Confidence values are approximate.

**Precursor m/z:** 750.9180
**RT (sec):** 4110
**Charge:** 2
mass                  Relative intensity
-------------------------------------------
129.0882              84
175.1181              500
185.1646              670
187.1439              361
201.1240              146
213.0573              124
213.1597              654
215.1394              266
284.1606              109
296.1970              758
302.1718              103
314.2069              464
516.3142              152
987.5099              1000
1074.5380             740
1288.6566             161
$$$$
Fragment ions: 175.1181 (y1+); 516.3142 (y4+); 987.5099 (y9+); 1074.5380 (y10+); 1288.6566 (y12+); 213.1597 (b2+); 314.2069 (b3+); 296.1970 (b3-H2O+); 185.1646 (a2+); 187.1439 (int(TI-CO)); 201.1240 (int(VT)); 215.1394 (int(TI)); 284.1606 (int(TIS-H2O)); 302.1718 (int(TIS))
Matches:
* IVTISPTSADEIVR, fairly high, 90%
Molecular formula: C65H113N17O23
Theoretical neutral mass: 1499.8195 Da
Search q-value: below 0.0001
Measured neutral mass: 1499.821 Da
Order not shown by the fragments: I1-V2, P6-D10, E11-V13

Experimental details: The sample was taken from Microbacterium sp. LEw-1055. Sample conditions: strain: Viu22. Cleaved with trypsin. Note that the instrument was Q Exactive HF.